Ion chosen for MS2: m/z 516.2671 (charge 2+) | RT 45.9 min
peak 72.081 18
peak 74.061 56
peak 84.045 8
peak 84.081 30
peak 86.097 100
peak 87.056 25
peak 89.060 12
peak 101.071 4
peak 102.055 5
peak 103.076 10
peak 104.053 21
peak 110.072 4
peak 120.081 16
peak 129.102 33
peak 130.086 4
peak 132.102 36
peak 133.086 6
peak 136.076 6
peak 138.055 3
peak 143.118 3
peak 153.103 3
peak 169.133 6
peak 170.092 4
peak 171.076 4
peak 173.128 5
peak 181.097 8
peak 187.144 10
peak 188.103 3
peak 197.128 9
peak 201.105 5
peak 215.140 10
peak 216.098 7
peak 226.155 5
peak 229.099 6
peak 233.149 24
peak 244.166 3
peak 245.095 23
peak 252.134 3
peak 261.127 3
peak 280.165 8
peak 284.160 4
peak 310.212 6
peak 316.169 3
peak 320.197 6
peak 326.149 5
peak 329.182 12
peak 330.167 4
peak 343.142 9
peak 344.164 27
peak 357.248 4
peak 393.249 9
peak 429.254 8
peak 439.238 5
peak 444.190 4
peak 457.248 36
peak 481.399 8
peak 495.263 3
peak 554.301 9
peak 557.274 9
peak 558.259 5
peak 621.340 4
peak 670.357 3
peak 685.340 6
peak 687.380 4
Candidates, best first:
#1 M[+15.9949]PVIPMNTI (0.99)
Molecular formula: C45H78N10O13S2
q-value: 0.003
Protein match: UDP-N-acetylglucosamine--peptide N-acetylglucosaminyltransferase 110 kDa subunit (OGT, O15294)
Position in protein: 774-782
Taxon: Homo sapiens
Residues the ladder does not order: M1-P2
What each peak is: 132.102 y1; 233.149 y2; 245.095 b2; 344.164 b3; 457.248 b4; 554.301 b5; 685.340 b6; 215.140 y2-H2O; 329.182 y3-H2O; 330.167 y3-NH3; 557.274 y5-H2O; 558.259 y5-NH3; 670.357 y6-H2O; 181.097 b2-CH4SO; 280.165 b3-CH4SO; 326.149 b3-H2O; 393.249 b4-CH4SO; 439.238 b4-H2O; 621.340 b6-CH4SO; 316.169 a3; 429.254 a4; 169.133 PV-CO internal; 188.103 NT-CO internal; 197.128 PV internal; 201.105 PM-CO internal; 216.098 NT internal; 229.099 PM internal; 310.212 PVI internal; 343.142 PMN internal; 444.190 PMNT internal; 72.081 imm. V; 74.061 imm. T; 86.097 imm. L/I; 87.056 imm. N; 104.053 imm. M

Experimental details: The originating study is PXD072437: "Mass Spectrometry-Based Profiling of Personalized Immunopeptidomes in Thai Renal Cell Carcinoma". The specimen is from Homo sapiens. The sample: material: kidney tumour tissue; clinical group: renal cell carcinoma; extract: HLA class I immunopeptides (W6/32 immunoprecipitation); fraction: 6. The peptides under study were measured in the absence of a protease digestion step. Instrument used: Q Exactive HF.